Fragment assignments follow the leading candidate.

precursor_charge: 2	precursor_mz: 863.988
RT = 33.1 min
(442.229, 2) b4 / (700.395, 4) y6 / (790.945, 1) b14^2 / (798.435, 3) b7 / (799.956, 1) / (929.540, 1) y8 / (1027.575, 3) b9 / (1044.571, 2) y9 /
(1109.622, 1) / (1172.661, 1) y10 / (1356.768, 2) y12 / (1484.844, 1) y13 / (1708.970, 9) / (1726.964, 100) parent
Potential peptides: {"EIQALKDTKPQVQTK": "90%"}
Mods: none
Chemical formula: C75H131N21O25
Monoisotopic mass: 1725.9625 Da
Matched intensity: 91%
Bond coverage: 8 of 14
Source protein: Periplakin (PPL, O60437)
Position in protein: 1275-1289
Organism: Homo sapiens
Measured neutral mass: 1725.961 Da
Residues whose order the peaks leave open: E1-I2, T8-K9, P10-T14

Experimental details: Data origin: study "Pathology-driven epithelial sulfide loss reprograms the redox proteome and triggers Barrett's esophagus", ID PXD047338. Organism: Homo sapiens. Experimental condition: material: esophageal biopsy. Proteins were subjected to digestion with trypsin. Spectra were acquired on timsTOF Pro 2.